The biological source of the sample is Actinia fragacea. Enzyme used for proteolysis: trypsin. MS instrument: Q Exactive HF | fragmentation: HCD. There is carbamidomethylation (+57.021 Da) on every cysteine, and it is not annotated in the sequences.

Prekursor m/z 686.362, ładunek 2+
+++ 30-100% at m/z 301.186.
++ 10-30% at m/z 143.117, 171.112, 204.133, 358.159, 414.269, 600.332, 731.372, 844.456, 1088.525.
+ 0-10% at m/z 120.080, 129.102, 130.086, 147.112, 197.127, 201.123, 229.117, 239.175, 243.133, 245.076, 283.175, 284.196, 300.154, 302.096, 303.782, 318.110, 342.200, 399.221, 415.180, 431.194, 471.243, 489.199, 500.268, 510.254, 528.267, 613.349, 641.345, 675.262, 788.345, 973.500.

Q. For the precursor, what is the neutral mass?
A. In daltons, 1370.709, from (m/z − 1.00728) × 2.

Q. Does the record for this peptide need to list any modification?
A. No, none to report.

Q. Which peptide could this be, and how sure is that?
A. GLLDELMGEIPGK, probability 99%

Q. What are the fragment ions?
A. y3 at 301.186, a2 at 143.117, b2 at 171.112, y7 at 731.372, y6 at 600.332, y10 at 1088.525, LDE internal at 358.159, y2 at 204.133, y4 at 414.269, y8 at 844.456, LD internal at 229.117, y1 at 147.112, y9 at 973.500, ELMG internal at 431.194, b3 at 284.196, y1-H2O at 129.102, b5 at 528.267, MGE internal at 318.110, y3-H2O at 283.175, GEI internal at 300.154, DE internal at 245.076, LD-CO internal at 201.123, b5-H2O at 510.254, b4 at 399.221, EL internal at 243.133, LLDE internal at 471.243, y1-NH3 at 130.086, DELM internal at 489.199, a5 at 500.268, a6 at 613.349, LLD internal at 342.200, b6 at 641.345